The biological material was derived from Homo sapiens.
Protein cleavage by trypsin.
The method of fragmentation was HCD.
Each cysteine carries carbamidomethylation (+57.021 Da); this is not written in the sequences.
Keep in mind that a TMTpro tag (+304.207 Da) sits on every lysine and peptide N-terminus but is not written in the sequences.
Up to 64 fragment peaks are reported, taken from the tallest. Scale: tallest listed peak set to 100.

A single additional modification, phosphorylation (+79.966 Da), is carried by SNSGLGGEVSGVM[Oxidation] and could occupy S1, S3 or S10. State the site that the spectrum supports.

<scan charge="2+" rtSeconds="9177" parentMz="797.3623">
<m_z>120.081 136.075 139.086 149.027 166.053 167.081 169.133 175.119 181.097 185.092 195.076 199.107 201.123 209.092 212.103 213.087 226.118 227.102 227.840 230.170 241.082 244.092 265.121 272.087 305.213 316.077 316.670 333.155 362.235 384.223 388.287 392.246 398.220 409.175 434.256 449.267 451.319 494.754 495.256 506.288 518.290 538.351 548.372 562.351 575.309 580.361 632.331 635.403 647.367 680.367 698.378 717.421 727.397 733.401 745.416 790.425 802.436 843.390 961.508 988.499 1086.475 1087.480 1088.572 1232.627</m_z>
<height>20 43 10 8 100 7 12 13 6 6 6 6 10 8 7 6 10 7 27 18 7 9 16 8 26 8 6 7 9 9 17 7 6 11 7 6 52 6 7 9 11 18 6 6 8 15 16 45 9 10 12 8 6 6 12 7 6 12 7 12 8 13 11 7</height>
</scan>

Putting the modification on S3 matches b1 at 392.246 and b2 at 506.288; putting it on S1 does not. There is a fit between y4 at 409.175, b5 at 843.390 and b8 at 1086.475 and S3, and none between y4 at 409.175, b5 at 843.390 and b8 at 1086.475 and S10. The site is S3, and the peptide is written SNS[Phospho]GLGGEVSGVM[Oxidation].

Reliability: almost certain
Peak assignments: 166.053: y1, 305.213: intact tag, 632.331: b4-H3PO4, 265.121: y2, 988.499: b8-H3PO4, 843.390: b5, 745.416: b5-H3PO4, 409.175: y4, 201.123: y2-CH4SO, 244.092: int(GGE), 506.288: b2, 1086.475: b8, 575.309: b3-H3PO4, 392.246: b1, 802.436: b6-H3PO4